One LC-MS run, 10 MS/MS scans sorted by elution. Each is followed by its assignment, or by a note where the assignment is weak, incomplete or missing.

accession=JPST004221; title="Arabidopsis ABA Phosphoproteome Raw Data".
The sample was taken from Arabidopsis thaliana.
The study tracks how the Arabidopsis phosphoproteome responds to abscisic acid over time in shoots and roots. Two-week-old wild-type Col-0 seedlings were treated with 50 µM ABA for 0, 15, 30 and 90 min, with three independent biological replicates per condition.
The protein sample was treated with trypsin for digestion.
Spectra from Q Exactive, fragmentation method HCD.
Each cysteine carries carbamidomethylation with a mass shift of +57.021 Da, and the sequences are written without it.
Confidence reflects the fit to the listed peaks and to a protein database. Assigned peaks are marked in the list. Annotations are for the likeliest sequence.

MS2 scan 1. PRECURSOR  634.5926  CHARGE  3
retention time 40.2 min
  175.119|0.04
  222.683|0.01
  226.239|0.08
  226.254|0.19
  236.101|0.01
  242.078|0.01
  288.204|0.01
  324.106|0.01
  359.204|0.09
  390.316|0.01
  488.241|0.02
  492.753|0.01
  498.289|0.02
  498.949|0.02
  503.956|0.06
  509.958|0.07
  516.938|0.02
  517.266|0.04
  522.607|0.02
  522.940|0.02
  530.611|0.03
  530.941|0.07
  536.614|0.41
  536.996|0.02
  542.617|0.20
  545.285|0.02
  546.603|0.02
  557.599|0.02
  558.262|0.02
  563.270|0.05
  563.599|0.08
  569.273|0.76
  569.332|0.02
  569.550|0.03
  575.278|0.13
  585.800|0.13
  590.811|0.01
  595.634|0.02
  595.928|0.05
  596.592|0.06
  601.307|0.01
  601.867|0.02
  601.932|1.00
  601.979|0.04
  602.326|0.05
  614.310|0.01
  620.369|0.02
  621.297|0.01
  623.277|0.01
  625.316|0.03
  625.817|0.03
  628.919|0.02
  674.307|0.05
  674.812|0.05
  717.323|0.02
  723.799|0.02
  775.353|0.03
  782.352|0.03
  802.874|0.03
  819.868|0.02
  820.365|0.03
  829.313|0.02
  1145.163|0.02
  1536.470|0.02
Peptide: not identified

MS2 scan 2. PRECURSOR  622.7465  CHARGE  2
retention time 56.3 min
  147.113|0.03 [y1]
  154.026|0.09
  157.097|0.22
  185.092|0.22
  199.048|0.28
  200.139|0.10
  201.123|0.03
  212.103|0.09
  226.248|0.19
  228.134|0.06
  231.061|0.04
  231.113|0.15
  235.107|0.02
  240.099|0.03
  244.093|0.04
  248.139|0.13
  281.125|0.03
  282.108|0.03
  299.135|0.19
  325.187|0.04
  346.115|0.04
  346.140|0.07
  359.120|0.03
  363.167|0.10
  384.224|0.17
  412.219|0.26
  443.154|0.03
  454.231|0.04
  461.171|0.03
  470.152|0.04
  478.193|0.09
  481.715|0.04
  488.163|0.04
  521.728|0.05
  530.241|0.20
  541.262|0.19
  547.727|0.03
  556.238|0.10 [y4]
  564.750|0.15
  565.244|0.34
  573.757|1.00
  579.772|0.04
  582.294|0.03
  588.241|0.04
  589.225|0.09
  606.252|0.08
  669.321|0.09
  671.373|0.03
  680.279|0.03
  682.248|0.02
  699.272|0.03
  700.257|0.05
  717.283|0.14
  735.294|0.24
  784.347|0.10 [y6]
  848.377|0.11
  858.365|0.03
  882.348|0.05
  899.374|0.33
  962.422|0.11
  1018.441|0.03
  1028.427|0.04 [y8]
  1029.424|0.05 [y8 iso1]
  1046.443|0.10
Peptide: ESDEEVMM[Oxidation]MK 15% or ESDEEVMMM[Oxidation]K 15% or ESDEEVM[Oxidation]MMK 10%

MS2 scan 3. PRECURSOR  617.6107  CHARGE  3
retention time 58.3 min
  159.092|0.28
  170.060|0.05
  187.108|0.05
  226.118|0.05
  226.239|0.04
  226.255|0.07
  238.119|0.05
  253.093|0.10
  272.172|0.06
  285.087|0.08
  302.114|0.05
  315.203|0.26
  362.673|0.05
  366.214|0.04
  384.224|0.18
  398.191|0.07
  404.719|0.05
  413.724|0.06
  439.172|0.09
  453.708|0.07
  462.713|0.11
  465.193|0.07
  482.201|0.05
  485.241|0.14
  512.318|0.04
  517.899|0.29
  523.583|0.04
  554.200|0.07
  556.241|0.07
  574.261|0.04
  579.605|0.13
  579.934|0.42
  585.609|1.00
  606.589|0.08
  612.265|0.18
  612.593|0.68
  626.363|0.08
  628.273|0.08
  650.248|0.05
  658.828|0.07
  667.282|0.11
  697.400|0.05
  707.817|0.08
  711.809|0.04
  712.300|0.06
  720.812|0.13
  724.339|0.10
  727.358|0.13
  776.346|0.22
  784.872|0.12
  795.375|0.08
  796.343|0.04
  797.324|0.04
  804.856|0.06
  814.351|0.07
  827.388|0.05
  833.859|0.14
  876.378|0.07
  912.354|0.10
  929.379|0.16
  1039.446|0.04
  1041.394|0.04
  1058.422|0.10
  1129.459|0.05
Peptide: unassigned

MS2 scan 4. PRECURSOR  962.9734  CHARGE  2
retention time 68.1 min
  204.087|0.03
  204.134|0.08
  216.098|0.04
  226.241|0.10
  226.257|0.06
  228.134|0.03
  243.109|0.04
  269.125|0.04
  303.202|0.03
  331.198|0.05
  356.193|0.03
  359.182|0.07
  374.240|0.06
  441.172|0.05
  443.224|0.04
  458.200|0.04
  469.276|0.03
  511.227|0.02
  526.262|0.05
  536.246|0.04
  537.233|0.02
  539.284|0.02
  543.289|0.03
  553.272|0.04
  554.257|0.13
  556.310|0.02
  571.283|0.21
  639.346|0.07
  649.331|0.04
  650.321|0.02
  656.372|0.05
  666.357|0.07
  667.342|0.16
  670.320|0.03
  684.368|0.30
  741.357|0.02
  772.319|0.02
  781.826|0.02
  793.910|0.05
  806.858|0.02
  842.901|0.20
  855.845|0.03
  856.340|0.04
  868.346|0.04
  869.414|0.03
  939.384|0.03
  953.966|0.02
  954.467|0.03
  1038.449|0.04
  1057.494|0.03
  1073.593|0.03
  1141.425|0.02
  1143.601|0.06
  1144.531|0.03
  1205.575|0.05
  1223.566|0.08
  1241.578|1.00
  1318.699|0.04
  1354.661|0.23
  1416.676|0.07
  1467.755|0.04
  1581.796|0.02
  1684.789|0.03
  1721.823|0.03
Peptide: unassigned

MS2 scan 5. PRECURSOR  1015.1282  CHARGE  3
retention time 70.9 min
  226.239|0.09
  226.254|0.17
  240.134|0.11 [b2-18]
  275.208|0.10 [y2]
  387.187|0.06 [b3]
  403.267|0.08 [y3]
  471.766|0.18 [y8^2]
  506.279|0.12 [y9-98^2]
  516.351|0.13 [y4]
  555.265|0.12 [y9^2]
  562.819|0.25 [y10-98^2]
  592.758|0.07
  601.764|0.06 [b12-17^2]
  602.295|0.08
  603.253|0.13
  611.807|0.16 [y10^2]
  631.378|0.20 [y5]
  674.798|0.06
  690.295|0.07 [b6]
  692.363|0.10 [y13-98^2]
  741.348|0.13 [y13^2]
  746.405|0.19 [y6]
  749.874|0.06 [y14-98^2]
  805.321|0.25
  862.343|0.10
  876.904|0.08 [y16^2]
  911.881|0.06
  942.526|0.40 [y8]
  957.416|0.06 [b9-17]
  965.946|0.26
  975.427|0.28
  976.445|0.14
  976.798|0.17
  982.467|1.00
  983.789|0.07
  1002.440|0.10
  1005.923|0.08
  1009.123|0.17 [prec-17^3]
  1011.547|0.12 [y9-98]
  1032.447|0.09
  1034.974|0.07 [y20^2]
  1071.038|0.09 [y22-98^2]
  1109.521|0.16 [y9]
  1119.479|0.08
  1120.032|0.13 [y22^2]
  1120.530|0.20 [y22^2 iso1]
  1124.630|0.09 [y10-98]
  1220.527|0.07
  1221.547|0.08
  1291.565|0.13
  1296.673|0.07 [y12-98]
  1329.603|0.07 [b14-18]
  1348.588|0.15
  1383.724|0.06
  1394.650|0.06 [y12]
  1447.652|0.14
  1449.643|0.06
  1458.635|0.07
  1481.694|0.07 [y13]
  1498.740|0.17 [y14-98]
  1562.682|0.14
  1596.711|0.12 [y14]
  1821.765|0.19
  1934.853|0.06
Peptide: KEETDSNGIGSTAGVDSGDIS[Phospho]PVDDIQKK isolated at M+1 90%
Modified residues: phosphorylation on S21
Theoretical neutral mass: 3041.3714 Da
Order not shown by the fragments: K1-E3, T4-S6, G8-I9, G10-A13, G14-V15, G18-D19, P22-V23

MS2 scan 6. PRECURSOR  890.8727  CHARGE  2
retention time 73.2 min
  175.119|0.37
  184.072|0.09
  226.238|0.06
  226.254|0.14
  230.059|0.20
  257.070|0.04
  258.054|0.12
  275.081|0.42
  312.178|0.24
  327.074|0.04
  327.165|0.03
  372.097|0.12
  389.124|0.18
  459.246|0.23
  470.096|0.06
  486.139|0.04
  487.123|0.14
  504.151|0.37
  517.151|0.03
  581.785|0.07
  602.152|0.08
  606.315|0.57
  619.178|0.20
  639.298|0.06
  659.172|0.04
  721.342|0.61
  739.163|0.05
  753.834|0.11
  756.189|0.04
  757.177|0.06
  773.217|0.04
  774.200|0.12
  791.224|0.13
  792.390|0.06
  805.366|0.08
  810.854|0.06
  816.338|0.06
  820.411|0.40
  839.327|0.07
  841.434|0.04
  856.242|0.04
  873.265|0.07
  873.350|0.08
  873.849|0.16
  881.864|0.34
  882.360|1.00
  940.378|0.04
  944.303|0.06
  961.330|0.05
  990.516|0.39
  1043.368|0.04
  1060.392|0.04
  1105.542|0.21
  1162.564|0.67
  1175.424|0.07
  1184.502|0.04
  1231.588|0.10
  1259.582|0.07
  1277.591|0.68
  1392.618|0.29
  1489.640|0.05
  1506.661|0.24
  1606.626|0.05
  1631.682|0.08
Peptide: no confident match

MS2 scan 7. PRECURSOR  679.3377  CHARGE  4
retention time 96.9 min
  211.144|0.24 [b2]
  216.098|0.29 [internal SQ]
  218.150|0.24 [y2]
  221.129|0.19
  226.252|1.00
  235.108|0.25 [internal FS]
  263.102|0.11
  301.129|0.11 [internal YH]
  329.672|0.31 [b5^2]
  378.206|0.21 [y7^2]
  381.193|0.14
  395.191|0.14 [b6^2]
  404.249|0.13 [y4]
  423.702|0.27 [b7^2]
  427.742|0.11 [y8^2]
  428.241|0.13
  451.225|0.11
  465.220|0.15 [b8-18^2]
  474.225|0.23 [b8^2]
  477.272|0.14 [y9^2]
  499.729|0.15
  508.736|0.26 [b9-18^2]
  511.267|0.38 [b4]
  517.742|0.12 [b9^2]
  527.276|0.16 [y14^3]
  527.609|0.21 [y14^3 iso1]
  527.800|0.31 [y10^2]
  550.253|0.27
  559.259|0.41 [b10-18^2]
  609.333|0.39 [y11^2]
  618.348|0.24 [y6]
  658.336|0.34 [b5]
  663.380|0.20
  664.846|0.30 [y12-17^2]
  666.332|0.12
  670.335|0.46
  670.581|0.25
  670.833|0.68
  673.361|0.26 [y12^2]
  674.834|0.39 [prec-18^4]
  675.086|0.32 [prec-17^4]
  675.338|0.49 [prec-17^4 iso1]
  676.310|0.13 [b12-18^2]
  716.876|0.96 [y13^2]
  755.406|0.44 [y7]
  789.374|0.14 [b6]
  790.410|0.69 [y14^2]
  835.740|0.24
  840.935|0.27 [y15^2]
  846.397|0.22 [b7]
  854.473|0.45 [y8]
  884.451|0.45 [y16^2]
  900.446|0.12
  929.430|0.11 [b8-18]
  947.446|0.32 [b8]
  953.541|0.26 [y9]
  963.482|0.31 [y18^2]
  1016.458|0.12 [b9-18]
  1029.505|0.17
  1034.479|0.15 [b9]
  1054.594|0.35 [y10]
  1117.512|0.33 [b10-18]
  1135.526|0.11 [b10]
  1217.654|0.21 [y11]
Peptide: PIYHFMGTSTFSQYTVVHDVSVAK 90%
Modified residues: none
Theoretical neutral mass: 2713.3210 Da
Order not shown by the fragments: P1-I2, Y3-H4, D19-V20, S21-V22, A23-K24

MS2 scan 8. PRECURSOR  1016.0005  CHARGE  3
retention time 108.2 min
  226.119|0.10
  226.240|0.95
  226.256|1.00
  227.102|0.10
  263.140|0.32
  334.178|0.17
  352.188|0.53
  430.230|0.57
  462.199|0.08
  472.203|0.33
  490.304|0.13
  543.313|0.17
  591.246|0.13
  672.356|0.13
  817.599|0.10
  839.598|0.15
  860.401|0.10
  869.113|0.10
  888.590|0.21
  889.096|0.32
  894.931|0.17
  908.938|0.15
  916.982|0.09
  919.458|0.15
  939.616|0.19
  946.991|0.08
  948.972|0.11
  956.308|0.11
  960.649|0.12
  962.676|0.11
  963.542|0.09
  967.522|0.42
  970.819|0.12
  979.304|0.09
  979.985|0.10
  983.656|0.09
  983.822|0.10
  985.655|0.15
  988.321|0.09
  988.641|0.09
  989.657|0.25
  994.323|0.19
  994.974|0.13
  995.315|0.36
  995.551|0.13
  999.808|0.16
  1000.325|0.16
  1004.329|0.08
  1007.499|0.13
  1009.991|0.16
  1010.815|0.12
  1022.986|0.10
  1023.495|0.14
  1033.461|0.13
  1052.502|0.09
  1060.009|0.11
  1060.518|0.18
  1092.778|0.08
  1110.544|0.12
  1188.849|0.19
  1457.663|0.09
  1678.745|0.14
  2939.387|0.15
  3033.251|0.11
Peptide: no peptide assigned

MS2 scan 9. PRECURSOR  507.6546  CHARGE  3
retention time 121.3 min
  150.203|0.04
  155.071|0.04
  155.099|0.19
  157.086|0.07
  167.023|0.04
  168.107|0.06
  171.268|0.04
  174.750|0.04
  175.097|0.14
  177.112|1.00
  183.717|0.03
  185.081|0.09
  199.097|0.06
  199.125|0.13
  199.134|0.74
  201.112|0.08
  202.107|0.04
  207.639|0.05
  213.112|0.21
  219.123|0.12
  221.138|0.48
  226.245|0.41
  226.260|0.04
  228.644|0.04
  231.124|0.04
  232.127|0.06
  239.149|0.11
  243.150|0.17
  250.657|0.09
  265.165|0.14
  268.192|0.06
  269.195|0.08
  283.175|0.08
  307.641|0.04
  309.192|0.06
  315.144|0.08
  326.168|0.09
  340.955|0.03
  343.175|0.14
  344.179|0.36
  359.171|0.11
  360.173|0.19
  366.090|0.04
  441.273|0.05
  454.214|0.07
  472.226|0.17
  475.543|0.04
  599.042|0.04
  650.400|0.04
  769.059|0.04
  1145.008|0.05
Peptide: unassigned

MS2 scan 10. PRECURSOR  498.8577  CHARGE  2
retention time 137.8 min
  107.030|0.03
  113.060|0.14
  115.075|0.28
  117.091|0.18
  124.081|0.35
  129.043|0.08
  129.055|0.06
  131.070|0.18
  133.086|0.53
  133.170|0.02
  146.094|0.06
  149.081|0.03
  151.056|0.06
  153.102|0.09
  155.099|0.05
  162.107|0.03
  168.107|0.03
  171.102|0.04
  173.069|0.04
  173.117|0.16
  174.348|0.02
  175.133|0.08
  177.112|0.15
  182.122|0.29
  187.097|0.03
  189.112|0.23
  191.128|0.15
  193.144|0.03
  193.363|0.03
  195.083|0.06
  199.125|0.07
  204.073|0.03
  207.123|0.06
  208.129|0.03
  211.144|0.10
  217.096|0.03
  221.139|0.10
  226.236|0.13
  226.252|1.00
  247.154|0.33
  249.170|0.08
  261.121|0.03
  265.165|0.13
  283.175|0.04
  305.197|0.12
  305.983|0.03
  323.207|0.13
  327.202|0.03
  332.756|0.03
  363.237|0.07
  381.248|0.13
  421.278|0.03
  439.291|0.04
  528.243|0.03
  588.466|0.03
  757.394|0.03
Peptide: no peptide assigned